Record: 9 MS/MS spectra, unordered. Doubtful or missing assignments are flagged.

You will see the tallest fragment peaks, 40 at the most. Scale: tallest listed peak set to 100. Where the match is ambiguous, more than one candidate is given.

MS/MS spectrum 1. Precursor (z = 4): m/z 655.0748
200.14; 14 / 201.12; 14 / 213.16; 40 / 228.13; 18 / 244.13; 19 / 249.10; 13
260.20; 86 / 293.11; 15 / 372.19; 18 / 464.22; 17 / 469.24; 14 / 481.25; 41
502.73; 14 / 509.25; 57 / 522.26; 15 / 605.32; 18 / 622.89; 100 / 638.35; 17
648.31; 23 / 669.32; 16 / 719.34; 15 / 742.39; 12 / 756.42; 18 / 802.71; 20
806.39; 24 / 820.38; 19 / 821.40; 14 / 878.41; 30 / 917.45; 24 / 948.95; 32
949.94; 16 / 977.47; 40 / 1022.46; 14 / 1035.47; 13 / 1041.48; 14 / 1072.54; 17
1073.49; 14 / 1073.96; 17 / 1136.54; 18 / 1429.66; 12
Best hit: LVSGVQHPGSAGVYETTQHFM[Oxidation]DIK (strong)
Explained intensity: 39% | Bonds covered: 7 of 23 | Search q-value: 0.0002 | Residues the ladder does not order: L1-V2, S3-H7, P8-E15, T16-Q18, M21-D22, I23-K24
Labelled peaks:
y2 260.20
y4 522.26
y5 669.32
y6 806.39
y9 1136.54
y17(2+) 948.95
b2 213.16
y6-CH4SO 742.39
y8-H2O(2+) 509.25
b12-H2O 1072.54
internal VSG 244.13
internal SGVQ 372.19
internal PGSAGV 469.24

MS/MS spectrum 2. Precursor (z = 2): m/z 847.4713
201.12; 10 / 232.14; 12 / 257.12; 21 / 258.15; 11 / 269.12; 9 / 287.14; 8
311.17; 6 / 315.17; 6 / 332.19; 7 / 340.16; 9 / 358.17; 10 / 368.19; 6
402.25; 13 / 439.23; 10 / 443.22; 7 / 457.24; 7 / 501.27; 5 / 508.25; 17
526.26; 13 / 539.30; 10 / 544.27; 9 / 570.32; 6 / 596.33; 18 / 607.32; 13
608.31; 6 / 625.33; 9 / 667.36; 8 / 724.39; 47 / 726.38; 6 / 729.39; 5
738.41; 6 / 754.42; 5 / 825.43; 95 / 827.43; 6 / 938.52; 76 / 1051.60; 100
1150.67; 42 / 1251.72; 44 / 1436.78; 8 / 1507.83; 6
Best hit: SVAGQTVLITGAGHGIGR (very strong)
Explained intensity: 78% | Bonds covered: 14 of 17 | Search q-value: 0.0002 | Residues the ladder does not order: S1-V2, G15-I16, G17-R18
Labelled peaks:
y2 232.14
y4 402.25
y5 539.30
y6 596.33
y7 667.36
y8 724.39
y9 825.43
y10 938.52
y11 1051.60
y12 1150.67
y13 1251.72
y15 1436.78
y16 1507.83
y16(2+) 754.42
b3 258.15
b4 315.17
b5 443.22
b6 544.27
b6-H2O 526.26
b7-H2O 625.33
b8-H2O 738.41
internal AGQT 358.17

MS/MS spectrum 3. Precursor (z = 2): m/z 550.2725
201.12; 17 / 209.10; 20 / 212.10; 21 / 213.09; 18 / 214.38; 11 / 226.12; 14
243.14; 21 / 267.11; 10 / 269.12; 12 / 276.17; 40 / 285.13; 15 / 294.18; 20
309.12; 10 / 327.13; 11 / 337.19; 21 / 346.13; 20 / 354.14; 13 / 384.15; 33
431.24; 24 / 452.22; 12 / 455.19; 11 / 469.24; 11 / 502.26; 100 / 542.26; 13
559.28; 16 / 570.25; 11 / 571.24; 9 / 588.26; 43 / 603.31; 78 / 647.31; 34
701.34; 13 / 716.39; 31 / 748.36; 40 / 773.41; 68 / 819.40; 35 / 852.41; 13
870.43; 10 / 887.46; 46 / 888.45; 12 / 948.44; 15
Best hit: DPNGLTPETR (very strong)
Explained intensity: 46% | Bonds covered: 6 of 9 | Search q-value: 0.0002 | Residues the ladder does not order: D1-P2, P7-E8, T9-R10
Labelled peaks:
y2 276.17
y4 502.26
y5 603.31
y6 716.39
y7 773.41
y8 887.46
b2 213.09
b3 327.13
b4 384.15
y8-NH3 870.43
b3-H2O 309.12

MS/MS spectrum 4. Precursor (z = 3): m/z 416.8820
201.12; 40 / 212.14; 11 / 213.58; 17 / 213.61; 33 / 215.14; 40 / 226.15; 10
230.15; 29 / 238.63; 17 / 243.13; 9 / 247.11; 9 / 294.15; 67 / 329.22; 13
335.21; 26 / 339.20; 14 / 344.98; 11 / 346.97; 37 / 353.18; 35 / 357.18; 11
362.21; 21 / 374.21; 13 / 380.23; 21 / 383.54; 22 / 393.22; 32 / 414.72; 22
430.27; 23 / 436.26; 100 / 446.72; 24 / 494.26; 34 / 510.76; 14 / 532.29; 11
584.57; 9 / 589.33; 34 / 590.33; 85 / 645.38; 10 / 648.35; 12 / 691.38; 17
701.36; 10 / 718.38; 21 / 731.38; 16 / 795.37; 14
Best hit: EVKPPGM[Oxidation]TVM[Oxidation]K (very strong)
Explained intensity: 57% | Bonds covered: 6 of 10 | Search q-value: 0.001 | Residues the ladder does not order: E1-V2, P5-M7, M10-K11
Labelled peaks:
y2 294.15
y3 393.22
y4 494.26
y7 795.37
y8(2+) 446.72
y9(2+) 510.76
y2-CH4SO 230.15
y4-H2O(2+) 238.63
y7-CH4SO 731.38
y8-CH4SO(2+) 414.72
b3-H2O 339.20
b4-H2O 436.26
b6-H2O 590.33
b7-CH4SO 691.38
a2 201.12
a3 329.22
internal VM[Oxidation] 247.11
internal KPPG 380.23

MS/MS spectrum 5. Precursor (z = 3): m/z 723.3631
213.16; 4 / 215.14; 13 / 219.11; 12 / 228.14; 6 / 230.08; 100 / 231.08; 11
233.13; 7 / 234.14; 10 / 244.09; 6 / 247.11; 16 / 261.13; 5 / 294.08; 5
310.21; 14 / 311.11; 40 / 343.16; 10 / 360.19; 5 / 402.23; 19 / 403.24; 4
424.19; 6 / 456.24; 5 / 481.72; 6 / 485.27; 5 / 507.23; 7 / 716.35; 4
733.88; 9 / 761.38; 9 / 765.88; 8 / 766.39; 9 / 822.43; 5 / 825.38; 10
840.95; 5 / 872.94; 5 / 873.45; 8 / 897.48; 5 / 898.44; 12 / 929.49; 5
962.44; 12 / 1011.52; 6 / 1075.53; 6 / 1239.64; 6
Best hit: YM[Oxidation]LTIVQDILHFEM[Oxidation]PASK (very strong)
Explained intensity: 45% | Bonds covered: 9 of 17 | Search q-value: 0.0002 | Residues the ladder does not order: Y1-M2, Q7-I9, F12-M14, P15-K18
Labelled peaks:
y4 402.23
y7 825.38
y8 962.44
y8(2+) 481.72
y9 1075.53
y12(2+) 716.35
y13(2+) 765.88
y14(2+) 822.43
y15(2+) 872.94
y16(2+) 929.49
b2 311.11
b3 424.19
y5-CH4SO 485.27
y7-CH4SO 761.38
y8-CH4SO 898.44
y9-CH4SO 1011.52
y11-CH4SO 1239.64
y13-CH4SO(2+) 733.88
y15-CH4SO(2+) 840.95
b3-CH4SO 360.19
b4-H2O 507.23
internal VQD 343.16

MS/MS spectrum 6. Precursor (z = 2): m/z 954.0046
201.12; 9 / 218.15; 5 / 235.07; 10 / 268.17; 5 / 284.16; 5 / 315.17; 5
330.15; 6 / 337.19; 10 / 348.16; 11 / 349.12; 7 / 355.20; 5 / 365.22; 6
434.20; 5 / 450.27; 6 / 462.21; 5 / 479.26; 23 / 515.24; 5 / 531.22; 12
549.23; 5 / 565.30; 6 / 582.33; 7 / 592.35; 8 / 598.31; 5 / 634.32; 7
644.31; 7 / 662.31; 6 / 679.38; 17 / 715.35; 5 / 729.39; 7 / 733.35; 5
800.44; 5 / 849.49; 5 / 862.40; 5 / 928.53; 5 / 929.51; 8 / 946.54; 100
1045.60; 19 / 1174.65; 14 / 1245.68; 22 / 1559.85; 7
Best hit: SLM[Oxidation]SGGLAEVPGLSINFAK (very strong)
Explained intensity: 83% | Bonds covered: 13 of 18 | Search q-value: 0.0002 | Residues the ladder does not order: S1-L2, S4-G6, G12-L13, A18-K19
Labelled peaks:
y2 218.15
y3 365.22
y4 479.26
y5 592.35
y6 679.38
y8 849.49
y9 946.54
y10 1045.60
y11 1174.65
y12 1245.68
y16 1559.85
b2 201.12
b3 348.16
b6 549.23
b7 662.31
b8 733.35
b9 862.40
y9-H2O 928.53
y9-NH3 929.51
b3-CH4SO 284.16
b3-H2O 330.15
b6-H2O 531.22
b7-H2O 644.31
b8-H2O 715.35
a7 634.32
internal SIN 315.17
internal M[Oxidation]SGG 349.12
internal PGLS 355.20
internal PGLSIN 582.33

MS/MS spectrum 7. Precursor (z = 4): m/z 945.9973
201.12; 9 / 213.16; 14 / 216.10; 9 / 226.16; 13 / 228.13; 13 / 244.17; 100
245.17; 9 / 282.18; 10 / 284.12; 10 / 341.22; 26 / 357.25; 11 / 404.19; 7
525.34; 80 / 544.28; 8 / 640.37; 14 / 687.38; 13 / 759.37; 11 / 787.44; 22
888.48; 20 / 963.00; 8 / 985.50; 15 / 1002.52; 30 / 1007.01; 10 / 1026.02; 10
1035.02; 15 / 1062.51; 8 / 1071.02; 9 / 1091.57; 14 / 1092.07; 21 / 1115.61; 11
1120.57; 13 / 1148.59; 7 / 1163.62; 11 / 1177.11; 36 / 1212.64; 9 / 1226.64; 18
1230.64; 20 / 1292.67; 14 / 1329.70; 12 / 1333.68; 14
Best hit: LVQFQAPHLEEPHVGLESGIGGGVVDLNTFDPALPK (very strong)
Explained intensity: 84% | Bonds covered: 20 of 35 | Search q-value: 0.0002 | Residues the ladder does not order: L1-V2, F4-A6, P7-E10, P12-E17, S18-G19, P32-A33, P35-K36
Labelled peaks:
y2 244.17
y3 357.25
y5 525.34
y6 640.37
y7 787.44
y8 888.48
y9 1002.52
y10 1115.61
y11 1230.64
y12 1329.70
b2 213.16
b3 341.22
b6 687.38
b10 1163.62
b11 1292.67
b17(2+) 963.00
b19(2+) 1035.02
b20(2+) 1091.57
b22(2+) 1148.59
b23(2+) 1177.11
b24(2+) 1226.64
b26(2+) 1333.68
y9-NH3 985.50
y11-H2O 1212.64
b19-H2O(2+) 1026.02
internal NT 216.10
internal PAL 282.18
internal QFQ 404.19
b20(2+) isotope 1092.07

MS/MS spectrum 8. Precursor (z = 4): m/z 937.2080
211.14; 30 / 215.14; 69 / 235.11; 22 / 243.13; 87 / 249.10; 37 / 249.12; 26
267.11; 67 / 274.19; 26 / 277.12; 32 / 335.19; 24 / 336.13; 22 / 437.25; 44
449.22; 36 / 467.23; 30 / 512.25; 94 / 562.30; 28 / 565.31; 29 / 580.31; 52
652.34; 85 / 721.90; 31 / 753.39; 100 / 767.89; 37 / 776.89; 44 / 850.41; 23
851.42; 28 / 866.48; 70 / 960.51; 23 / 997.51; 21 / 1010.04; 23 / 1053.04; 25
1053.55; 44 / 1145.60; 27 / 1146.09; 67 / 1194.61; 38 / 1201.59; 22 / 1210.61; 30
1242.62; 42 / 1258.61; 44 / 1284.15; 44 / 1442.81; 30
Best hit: EHSLIKPYQGVGSSSMPLWDFQGSTM[Oxidation]LTSQYVR (moderate); EHSLIKPYQGVGSSSM[Oxidation]PLWDFQGSTMLTSQYVR (very weak)
Same sequence; the site is what is uncertain.
Labelled peaks (top candidate):
y2 274.19
y3 437.25
y4 565.31
y5 652.34
y6 753.39
y7 866.48
y10 1201.59
y11 1258.61
b2 267.11
b4 467.23
b5 580.31
b16(2+) 851.42
y11-CH4SO 1194.61
b2-H2O 249.10
b3-H2O 336.13
b4-H2O 449.22
b5-H2O 562.30
b15-H2O(2+) 776.89
internal LT 215.14
internal PLWD 512.25

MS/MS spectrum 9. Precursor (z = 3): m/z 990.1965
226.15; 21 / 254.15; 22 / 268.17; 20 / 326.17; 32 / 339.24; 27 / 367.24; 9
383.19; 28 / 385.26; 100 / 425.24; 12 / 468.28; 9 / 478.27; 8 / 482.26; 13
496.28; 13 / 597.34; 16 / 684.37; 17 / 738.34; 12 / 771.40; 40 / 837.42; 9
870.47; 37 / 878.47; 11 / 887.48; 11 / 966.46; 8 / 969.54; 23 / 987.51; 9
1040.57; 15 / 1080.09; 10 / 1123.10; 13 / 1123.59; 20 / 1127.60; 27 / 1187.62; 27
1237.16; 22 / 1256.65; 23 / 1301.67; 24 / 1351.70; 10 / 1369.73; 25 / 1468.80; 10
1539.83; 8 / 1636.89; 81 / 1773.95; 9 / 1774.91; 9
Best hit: IGPVEVESALAEHPAVLESAVVSSPDPIR (very strong)
Explained intensity: 88% | Bonds covered: 20 of 28 | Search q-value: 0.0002 | Residues the ladder does not order: I1-P3, S8-L10, A11-E12, P25-D26, P27-R29
Labelled peaks:
y3 385.26
y5 597.34
y6 684.37
y7 771.40
y8 870.47
y9 969.54
y10 1040.57
y11 1127.60
y12 1256.65
y13 1369.73
y14 1468.80
y15 1539.83
y16 1636.89
y17 1773.95
y17(2+) 887.48
y19(2+) 987.51
y22(2+) 1123.10
y23(2+) 1187.62
y24(2+) 1237.16
y25(2+) 1301.67
b3 268.17
b4 367.24
b5 496.28
y13-H2O 1351.70
y17-H2O(2+) 878.47
b5-H2O 478.27
a4 339.24
a5 468.28
internal GPV 254.15
internal PVE 326.17
internal GPVE 383.19
internal PVEV 425.24

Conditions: Species sampled: Rattus norvegicus. Digestion: trypsin. Acquisition instrument: Q Exactive HF-X.